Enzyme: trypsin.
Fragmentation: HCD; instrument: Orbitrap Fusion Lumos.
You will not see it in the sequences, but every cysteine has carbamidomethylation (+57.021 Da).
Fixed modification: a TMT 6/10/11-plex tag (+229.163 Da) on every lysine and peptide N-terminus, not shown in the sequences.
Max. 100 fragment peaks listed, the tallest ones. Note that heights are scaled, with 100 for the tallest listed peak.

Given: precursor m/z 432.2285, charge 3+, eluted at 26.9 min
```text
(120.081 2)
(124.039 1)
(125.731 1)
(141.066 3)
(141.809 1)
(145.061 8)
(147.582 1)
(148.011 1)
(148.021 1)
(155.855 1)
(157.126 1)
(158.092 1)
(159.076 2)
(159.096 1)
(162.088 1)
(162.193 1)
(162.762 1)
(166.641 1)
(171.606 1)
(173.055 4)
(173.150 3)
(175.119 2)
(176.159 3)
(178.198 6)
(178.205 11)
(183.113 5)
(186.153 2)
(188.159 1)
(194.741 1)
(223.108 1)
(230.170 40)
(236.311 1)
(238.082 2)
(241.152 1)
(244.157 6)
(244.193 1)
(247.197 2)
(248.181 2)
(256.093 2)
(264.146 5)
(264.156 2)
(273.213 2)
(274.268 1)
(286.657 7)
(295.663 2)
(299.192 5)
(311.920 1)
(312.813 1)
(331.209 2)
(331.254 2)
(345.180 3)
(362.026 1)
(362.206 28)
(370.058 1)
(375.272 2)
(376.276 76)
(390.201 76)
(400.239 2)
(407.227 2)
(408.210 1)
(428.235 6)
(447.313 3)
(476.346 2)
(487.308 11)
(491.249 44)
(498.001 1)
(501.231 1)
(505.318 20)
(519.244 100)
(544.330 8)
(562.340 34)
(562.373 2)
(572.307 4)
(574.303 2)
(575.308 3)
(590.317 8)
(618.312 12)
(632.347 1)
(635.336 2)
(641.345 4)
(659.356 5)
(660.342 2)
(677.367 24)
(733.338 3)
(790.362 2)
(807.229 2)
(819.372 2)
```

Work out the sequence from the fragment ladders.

Neutral mass 1293.664 Da (precursor m/z 432.2285, 3+).

We read the y series from the C-terminus, starting from water plus a proton (19.018):
y1 376.276: +357.258 = K(+229.16)
y2 505.318: +129.042 = E
y3 562.340: +57.022 = G
y4 677.367: +115.027 = a gap consistent with D
Difference between MH+ and the last y ion: 617.30 = an open gap

The b ladder begins at 1.007 (a proton) and is read from the N-terminus:
b1 390.201: +389.194 = C(+57.02) with the terminal +229.16
b2 519.244: +129.043 = E
b3 618.312: +99.068 = V
b4 733.338: +115.026 = a gap consistent with D
b5 790.362: +57.024 = G
From the final b ion to the whole peptide (MH+ minus water): 486.30 = a gap, perhaps E + K(+229.16)

The steps fix CEV<115.026>GEK, where a mass stands for residues that they leave open.

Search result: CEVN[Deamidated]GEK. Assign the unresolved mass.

Gap 115.026 -> N[Deamidated] (115.027)
Peptide mass: 1293.664 Da (calculated).

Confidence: 0.99
Assignments:
mz,ion
145.061,int(N[Deamidated]G-CO)
173.055,int(N[Deamidated]G)
230.170,intact tag
244.157,y2-H2O++
362.206,a1
376.276,y1
390.201,b1
487.308,y2-H2O
491.249,a2
501.231,b2-H2O
505.318,y2
519.244,b2
544.330,y3-H2O
562.340,y3
590.317,a3
618.312,b3
659.356,y4-H2O
660.342,y4-NH3
677.367,y4
733.338,b4
790.362,b5